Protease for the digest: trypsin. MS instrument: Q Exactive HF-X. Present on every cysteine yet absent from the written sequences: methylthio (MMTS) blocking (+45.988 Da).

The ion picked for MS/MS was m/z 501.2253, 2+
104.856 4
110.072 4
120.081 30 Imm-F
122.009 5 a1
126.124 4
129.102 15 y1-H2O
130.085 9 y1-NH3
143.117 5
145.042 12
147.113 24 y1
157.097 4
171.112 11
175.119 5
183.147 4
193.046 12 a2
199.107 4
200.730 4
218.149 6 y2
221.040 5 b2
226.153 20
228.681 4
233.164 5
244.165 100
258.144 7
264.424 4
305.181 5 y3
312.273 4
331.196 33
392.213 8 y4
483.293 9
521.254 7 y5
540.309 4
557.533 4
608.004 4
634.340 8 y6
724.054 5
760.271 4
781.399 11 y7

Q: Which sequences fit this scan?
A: CAFLESSAK (confidence 0.99)

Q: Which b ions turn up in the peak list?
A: b2.

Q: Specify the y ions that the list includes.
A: y1, y2, y3, y4, y5, y6 and y7.

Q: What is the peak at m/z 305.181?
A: The ion y3 accounts for m/z 305.181: the last 3 residues (SAK), charge 1+.

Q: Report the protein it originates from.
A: Ras-related protein Rap-1A (RAP1A, P62834), residues 141 to 149 (not unique: other genes encoding it, 2).